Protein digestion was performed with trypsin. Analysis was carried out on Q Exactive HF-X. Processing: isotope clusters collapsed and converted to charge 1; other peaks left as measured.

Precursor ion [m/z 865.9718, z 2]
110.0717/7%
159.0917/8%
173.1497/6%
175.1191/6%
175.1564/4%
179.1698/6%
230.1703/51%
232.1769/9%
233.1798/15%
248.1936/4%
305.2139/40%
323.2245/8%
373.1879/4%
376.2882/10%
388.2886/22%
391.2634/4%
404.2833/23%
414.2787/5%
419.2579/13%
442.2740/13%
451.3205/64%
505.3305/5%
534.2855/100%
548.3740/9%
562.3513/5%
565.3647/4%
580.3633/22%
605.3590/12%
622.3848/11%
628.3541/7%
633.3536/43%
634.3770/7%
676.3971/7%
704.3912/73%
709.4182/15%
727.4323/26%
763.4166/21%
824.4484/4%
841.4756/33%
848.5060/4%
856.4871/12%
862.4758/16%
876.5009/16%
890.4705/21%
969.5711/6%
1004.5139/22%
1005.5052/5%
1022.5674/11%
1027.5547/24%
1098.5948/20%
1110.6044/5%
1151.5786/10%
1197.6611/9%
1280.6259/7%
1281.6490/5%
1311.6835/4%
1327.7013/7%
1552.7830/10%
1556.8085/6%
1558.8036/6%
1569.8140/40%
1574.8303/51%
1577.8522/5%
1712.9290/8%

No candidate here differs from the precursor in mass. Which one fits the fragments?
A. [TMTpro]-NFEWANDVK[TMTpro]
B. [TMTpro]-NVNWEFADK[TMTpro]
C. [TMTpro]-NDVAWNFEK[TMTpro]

C, that is, [TMTpro]-NDVAWNFEK[TMTpro].

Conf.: confident
Labelled peaks: 159.0917 = imm W | 305.2139 = cleaved tag | 391.2634 = a1 | 419.2579 = b1 | 451.3205 = y1 | 534.2855 = b2 | 562.3513 = y2-H2O | 580.3633 = y2 | 605.3590 = a3 | 633.3536 = b3 | 676.3971 = a4 | 704.3912 = b4 | 709.4182 = y3-H2O | 727.4323 = y3 | 824.4484 = y4-NH3 | 841.4756 = y4 | 862.4758 = a5 | 890.4705 = b5 | 1004.5139 = b6 | 1027.5547 = y5 | 1098.5948 = y6 | 1151.5786 = b7 | 1197.6611 = y7 | 1280.6259 = b8